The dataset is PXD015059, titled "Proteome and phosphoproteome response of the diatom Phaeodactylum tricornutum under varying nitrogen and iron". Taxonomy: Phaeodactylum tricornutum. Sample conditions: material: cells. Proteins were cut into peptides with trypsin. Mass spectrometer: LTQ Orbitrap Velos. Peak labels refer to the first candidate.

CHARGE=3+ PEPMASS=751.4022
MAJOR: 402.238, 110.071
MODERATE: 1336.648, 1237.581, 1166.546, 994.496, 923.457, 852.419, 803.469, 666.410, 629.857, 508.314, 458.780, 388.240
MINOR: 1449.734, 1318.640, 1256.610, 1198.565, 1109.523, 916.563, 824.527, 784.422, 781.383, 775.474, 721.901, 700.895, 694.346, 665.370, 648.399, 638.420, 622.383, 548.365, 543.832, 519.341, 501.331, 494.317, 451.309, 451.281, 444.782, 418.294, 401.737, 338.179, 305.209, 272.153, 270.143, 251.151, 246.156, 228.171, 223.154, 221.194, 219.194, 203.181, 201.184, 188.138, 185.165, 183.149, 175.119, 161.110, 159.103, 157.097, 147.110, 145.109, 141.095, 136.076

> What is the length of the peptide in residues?
18 amino acid residues.

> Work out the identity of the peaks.
| m/z | ion |
|---|---|
| 110.07 | imm H |
| 136.08 | imm Y |
| 175.12 | y(1) |
| 223.15 | internal HL-CO |
| 251.15 | internal HL |
| 338.18 | y(2) |
| 402.24 | b(4)²⁺ |
| 418.29 | b(1) |
| 458.78 | b(5)²⁺ |
| 501.33 | b(2)-H2O |
| 508.31 | b(6)²⁺ |
| 519.34 | b(2) |
| 543.83 | b(7)²⁺ |
| 629.86 | b(9)²⁺ |
| 638.42 | a(3) |
| 648.40 | b(3)-H2O |
| 665.37 | b(10)²⁺ |
| 666.41 | b(3) |
| 694.35 | y(5) |
| 700.90 | b(11)²⁺ |
| 775.47 | a(4) |
| 781.38 | y(6) |
| 803.47 | b(4) |
| 852.42 | y(7) |
| 916.56 | b(5) |
| 923.46 | y(8) |
| 994.50 | y(9) |
| 1109.52 | y(10) |
| 1166.55 | y(11) |
| 1237.58 | y(12) |
| 1318.64 | y(13)-H2O |
| 1336.65 | y(13) |
| 1449.73 | y(14) |

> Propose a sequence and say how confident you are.
1) (itraq8)-LTFHLVAGDAAASNELYR: 0.99

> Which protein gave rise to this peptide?
Uncharacterized protein (PTTT1_LOCUS10466, A0A8J9S4M6), residues 493 to 510.